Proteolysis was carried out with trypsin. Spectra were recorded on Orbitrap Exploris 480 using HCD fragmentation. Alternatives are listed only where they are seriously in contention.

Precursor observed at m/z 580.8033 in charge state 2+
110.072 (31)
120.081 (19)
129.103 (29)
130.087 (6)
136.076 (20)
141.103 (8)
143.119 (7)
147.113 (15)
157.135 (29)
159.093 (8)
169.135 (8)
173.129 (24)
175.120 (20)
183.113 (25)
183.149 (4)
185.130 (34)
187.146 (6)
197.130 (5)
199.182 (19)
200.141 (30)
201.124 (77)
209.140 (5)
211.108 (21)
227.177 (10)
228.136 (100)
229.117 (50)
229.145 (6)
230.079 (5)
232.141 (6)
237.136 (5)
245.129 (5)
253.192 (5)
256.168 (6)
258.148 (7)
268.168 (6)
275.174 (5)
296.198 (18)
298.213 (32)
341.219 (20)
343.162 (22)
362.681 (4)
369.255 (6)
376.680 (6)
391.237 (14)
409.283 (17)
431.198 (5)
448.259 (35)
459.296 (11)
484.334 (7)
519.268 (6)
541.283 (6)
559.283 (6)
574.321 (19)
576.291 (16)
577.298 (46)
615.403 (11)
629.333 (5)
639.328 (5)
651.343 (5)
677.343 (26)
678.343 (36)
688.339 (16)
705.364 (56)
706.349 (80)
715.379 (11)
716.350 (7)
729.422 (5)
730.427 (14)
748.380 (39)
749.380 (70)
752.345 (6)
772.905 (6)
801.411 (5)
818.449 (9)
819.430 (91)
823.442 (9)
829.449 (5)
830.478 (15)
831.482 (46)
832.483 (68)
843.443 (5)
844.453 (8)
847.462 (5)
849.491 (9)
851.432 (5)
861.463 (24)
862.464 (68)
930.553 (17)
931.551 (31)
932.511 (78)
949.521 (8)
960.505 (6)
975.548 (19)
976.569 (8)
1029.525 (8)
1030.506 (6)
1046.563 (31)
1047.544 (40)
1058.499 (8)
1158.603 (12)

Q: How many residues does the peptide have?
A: 10 amino acid residues.

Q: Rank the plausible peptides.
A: LDNIMDALQK (prob. 0.99)

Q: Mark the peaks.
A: 129.103 y1-H2O | 130.087 y1-NH3 | 147.113 y1 | 201.124 a2 | 211.108 b2-H2O | 229.117 b2 | 258.148 y2-NH3 | 275.174 y2 | 343.162 b3 | 459.296 y4 | 574.321 y5 | 688.339 y6-NH3 | 705.364 y6 | 801.411 y7-NH3 | 818.449 y7
Probable second peptide in the scan: ALILATGASWR, 2+, precursor 579.84. Ions: 175.120 y1 | 185.130 b2 | 298.213 b3 | 519.268 y4 | 576.291 y5 | 677.343 y6 | 748.380 y7 | 861.463 y8